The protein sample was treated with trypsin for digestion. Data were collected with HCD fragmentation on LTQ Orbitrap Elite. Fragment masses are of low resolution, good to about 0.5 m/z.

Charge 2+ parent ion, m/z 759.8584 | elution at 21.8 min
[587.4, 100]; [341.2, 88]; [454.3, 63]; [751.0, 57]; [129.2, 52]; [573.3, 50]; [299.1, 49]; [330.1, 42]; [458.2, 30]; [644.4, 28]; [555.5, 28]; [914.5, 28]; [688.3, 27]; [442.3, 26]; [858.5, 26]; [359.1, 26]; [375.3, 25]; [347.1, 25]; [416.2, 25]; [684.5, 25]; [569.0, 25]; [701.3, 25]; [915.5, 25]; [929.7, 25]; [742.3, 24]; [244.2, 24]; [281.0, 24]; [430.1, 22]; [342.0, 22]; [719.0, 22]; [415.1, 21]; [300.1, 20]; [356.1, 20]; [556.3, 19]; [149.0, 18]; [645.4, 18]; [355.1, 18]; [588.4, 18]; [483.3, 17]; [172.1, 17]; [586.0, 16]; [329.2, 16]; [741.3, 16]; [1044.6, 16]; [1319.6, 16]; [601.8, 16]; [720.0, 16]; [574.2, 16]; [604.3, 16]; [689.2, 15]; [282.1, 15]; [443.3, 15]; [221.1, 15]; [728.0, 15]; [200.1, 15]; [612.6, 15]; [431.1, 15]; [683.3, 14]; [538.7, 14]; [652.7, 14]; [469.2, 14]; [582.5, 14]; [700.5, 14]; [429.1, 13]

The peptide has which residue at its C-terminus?
Aspartate (D).

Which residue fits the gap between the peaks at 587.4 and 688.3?
Gap 100.9: threonine (T), residue mass 101.0.

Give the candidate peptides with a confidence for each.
{"QAM(ox)QDAGLTPDKID": 0.99}

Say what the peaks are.
375.3,y3
587.4,y5
688.3,y6
858.5,y8
1044.6,y10
1319.6,y12
200.1,b2
347.1,b3
329.2,b3-H2O
330.1,b3-NH3
458.2,b4-NH3
573.3,b5-NH3
701.3,b7-NH3
914.5,b9-H2O
172.1,a2
751.0,prec-H2O++
574.2,b5-NH3 isotope
588.4,y5 isotope
689.2,y6 isotope

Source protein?
Chaperone protein DnaK (dnaK, B8I305, Ruminiclostridium cellulolyticum), residues 293 to 306.